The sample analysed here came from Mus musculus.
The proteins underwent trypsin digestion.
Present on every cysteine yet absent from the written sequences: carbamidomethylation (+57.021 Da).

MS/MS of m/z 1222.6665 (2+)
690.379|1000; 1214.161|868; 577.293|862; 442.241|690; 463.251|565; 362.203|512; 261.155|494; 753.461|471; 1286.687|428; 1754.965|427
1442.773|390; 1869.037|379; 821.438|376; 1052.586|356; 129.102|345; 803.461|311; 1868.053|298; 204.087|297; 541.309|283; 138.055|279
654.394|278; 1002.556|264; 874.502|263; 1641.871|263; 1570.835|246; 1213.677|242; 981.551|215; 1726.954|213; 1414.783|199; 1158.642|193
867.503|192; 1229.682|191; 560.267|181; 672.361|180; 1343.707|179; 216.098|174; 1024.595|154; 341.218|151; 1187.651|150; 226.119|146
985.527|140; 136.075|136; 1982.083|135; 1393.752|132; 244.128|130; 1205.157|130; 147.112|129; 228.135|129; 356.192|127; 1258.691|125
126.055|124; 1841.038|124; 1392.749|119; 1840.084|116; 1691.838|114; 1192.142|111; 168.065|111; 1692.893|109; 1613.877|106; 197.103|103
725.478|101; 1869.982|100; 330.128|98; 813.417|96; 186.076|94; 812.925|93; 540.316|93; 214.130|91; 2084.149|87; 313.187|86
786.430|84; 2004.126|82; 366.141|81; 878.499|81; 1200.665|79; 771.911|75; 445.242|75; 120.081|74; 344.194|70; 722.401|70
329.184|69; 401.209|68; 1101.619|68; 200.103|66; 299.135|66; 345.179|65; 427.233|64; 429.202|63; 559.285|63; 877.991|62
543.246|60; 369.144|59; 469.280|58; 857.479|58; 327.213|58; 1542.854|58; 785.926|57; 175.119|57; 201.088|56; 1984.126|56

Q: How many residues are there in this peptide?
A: It has 23 residues.

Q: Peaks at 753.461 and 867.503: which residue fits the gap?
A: The residue matching the gap of 114.042 is asparagine (N), residue mass 114.043.

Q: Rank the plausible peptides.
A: {"GRLDVLVNNAYAGVQAILNTTNK": "99%"}

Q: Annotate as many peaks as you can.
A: 129.10 [y1-H2O], 136.08 [imm. Y], 147.11 [y1], 197.10 [b2-NH3], 200.10 [internal QA], 214.13 [b2], 216.10 [internal NT], 228.14 [internal VQ], 244.13 [y2-NH3], 261.16 [y2], 313.19 [internal QAI], 327.21 [b3], 329.18 [internal LNT], 341.22 [internal ILN], 344.19 [y3-H2O], 345.18 [y3-NH3], 356.19 [internal AGVQ], 362.20 [y3], 442.24 [b4], 445.24 [y4-H2O], 463.25 [y4], 541.31 [b5], 559.29 [y5-H2O], 560.27 [y5-NH3], 577.29 [y5], 654.39 [b6], 672.36 [b13++], 690.38 [y6], 753.46 [b7], 785.93 [b15++], 786.43 [y7-NH3], 803.46 [y7], 812.93 [b16-NH3++], 821.44 [b16++], 857.48 [y8-NH3], 867.50 [b8], 874.50 [y8], 981.55 [b9], 985.53 [y9-NH3], 1002.56 [y9], 1024.60 [a10], 1052.59 [b10], 1101.62 [y10], 1158.64 [y11], 1214.16 [p-NH3++], 1229.68 [y12], 1258.69 [a12], 1286.69 [b12], 1343.71 [b13], 1392.75 [y13], 1393.75 [y13 isotope], 1414.78 [a14], 1442.77 [b14], 1570.84 [b15], 1613.88 [a16], 1641.87 [b16], 1726.95 [a17], 1754.97 [b17], 1868.05 [b18], 1982.08 [b19]

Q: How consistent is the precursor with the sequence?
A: We calculate m/z 1222.6664, so the error is +0.1 ppm.